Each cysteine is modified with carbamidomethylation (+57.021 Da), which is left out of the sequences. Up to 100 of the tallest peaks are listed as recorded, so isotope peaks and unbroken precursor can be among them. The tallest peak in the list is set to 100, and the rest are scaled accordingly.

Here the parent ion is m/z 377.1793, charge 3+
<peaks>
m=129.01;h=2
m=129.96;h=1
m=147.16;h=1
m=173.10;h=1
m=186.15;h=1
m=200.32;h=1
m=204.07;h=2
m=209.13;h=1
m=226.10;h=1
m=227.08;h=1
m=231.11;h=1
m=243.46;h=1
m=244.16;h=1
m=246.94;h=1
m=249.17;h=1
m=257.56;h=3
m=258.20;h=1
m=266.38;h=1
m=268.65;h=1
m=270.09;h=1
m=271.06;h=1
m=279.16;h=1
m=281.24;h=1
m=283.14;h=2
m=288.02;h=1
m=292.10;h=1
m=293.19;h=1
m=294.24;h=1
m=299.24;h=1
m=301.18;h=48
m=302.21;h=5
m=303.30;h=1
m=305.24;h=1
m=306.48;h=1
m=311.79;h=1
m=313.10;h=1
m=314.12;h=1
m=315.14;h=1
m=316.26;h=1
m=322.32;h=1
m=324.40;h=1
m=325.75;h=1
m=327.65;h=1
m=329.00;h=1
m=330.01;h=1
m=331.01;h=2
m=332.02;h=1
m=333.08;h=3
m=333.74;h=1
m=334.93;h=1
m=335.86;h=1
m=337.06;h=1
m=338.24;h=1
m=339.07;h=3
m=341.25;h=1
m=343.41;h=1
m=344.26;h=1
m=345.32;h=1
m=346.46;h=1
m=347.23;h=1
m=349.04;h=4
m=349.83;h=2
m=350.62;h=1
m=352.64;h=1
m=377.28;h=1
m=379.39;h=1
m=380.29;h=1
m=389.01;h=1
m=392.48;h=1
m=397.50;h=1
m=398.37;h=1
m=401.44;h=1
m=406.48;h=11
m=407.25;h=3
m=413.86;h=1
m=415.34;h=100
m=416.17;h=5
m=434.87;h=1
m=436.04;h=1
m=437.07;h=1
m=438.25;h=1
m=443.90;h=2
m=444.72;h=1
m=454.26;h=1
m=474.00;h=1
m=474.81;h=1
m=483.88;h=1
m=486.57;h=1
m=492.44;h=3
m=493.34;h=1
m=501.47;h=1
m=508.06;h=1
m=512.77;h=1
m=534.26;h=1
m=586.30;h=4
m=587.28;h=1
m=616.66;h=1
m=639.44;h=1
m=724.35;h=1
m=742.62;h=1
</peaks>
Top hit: EGNRGGDAEPK
P(correct): 90%
Modified residues: none
Monoisotopic mass: 1128.5160 Da
Intensity explained: 63%
Backbone bonds with an ion: 2 of 10
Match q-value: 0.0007
Protein match: Actin remodeling regulator NHS (NHS, Q6T4R5)
Protein positions: 510-520
Protein's organism: Homo sapiens
Peak assignments:
* 129.01 = y1-H2O
* 257.56 = b5++
* 283.14 = b3-H2O
* 301.18 = b3
* 406.48 = y8-H2O++
* 415.34 = y8++

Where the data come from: Sample species: Homo sapiens. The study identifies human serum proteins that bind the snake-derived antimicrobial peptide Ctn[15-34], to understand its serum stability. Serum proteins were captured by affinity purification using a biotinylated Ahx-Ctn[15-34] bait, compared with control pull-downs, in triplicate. Digestion was done with trypsin. Acquired on LTQ Orbitrap Velos with CID. Expect fragment mass errors of up to 0.5 m/z.